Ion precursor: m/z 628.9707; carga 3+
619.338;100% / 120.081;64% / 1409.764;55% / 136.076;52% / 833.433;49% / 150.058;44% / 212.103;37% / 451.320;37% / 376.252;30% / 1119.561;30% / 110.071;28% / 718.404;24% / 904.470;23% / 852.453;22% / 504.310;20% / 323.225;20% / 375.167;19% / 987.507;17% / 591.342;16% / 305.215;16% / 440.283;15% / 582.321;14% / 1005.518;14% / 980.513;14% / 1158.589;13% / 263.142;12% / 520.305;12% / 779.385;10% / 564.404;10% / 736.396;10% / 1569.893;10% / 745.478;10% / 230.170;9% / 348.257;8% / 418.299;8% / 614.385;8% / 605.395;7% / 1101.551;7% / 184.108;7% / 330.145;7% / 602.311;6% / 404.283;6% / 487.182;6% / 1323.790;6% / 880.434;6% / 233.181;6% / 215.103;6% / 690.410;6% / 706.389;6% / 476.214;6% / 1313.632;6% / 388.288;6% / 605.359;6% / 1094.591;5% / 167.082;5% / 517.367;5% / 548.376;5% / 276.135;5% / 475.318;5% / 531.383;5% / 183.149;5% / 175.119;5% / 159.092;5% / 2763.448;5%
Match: (+304.21)-AQDVDATNPNYEIM
ID confidence: very high
Could also be: -
Modifications: a TMTpro tag on the N-terminus; Formula: C74[13C]7H126N18[15N]2O29S; Calculated mass: 1883.8896 Da; Error: +0.4 ppm; Cleavages seen: 10 of 13; Neutral mass: 1883.890 Da
Assignments:
150.058	y1
263.142	y2
376.252	b1
504.310	b2
619.338	b3
718.404	b4
833.433	b5
904.470	b6
1005.518	b7
1119.561	b8
602.311	b3-17
987.507	b7-18
1101.551	b8-18
1313.632	b10-17
348.257	a1
591.342	a3
690.410	a4
184.108	int NP-28
212.103	int NP
215.103	int DV
375.167	int PNY
136.076	immonium Y
305.215	whole tag

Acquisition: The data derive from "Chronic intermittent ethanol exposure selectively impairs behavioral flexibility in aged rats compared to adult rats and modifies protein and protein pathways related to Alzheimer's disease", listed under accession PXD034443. Sample source (organism): Rattus norvegicus. Experimental condition: material: hippocampus; time: aged (70 weeks old at start); tmt mix: ethanol gavage and water gavage rats; fraction: 8. Proteins were cut into peptides with trypsin. These spectra were measured on Q Exactive HF.